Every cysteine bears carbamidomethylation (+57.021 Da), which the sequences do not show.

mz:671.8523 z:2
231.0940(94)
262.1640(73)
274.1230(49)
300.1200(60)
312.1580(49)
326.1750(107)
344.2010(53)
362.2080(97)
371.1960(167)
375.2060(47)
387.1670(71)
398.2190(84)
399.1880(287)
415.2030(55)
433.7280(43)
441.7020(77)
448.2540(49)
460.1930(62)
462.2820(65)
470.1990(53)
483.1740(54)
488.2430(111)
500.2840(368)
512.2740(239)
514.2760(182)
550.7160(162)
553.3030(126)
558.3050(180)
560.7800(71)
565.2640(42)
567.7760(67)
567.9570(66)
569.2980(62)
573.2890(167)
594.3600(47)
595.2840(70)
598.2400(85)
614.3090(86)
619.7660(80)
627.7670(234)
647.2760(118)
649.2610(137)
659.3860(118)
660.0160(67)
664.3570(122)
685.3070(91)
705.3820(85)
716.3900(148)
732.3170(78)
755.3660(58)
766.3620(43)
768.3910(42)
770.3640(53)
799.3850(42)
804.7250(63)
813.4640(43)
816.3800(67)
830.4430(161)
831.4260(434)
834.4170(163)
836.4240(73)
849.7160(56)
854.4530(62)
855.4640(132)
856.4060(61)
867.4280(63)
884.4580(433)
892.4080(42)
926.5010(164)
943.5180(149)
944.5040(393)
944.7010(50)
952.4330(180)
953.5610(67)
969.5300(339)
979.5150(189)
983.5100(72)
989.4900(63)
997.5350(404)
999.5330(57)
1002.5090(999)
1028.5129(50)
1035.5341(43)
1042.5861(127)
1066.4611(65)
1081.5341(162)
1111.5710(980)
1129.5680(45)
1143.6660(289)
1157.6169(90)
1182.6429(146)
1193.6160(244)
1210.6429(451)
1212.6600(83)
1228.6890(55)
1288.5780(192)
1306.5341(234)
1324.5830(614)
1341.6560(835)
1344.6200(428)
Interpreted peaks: 999.5330 = y9 | 231.0940 = b2 +TE | 500.2840 = b4 +LR | 884.4580 = b8 | 997.5350 = b9 +L | 1111.5710 = b10 +N | 1210.6429 = b11 +V | 326.1750 = b3-18 | 766.3620 = b7-17 | 867.4280 = b8-17 | 433.7280 = b8-18^2 | 979.5150 = b9-18 | 1193.6160 = b11-17 | 1182.6429 = a11
Proposed sequence: TELRPGETLNVN (confident)
Mods: none
Formula: C56H95N17O21
Precursor error: +0.9 ppm
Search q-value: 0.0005
Neutral mass: 1341.690 Da
Peptide ends: one end was not made by the enzyme

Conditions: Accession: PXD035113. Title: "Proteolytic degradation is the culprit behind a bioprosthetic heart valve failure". Organism of origin: Homo sapiens. For digestion, trypsin was used. Spectra from maXis.